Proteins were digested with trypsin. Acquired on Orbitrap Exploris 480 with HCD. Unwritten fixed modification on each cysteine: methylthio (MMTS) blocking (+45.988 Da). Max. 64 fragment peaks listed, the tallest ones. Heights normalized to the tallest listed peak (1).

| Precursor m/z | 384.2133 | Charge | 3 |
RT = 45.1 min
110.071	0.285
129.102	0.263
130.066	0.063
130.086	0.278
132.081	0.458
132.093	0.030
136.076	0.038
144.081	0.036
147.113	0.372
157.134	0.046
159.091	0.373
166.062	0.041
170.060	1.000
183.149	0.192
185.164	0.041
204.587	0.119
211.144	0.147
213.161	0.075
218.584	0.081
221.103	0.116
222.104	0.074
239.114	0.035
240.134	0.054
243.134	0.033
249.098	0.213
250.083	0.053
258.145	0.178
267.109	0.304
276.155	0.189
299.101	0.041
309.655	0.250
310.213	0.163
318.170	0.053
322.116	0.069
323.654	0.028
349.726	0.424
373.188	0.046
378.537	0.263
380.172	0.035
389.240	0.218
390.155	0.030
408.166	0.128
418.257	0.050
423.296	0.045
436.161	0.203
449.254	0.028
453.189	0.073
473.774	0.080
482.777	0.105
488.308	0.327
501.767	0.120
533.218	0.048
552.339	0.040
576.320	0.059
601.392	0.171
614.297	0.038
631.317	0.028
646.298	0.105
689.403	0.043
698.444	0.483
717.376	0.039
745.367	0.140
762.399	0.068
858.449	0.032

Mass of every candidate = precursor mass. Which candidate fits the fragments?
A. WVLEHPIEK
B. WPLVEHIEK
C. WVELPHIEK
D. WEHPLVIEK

Best fit: D

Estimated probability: 99%
Annotation:
- y1 +K, 147.113
- y2 +E, 276.155
- y3 +I, 389.240
- y4 +V, 488.308
- y5 +L, 601.392
- y6 +P, 698.444
- y6++, 349.726
- y7++ +H, 418.257
- y8++ +E, 482.777
- b3 +WEH, 453.189
- b6 +PLV, 762.399
- y1-H2O, 129.102
- y1-NH3, 130.086
- y2-H2O, 258.145
- y2-NH3++, 130.066
- y8-H2O++, 473.774
- parent-NH3+++, 378.537
- PL-CO internal, 183.149
- LV-CO internal, 185.164
- PL internal, 211.144
- LV internal, 213.161
- EH-CO internal, 239.114
- IE internal, 243.134
- EH-H2O internal, 249.098
- EH internal, 267.109
- PLV internal, 310.213
- PLVI internal, 423.296
- PLVIE internal, 552.339
- H immonium, 110.071
- W immonium, 159.091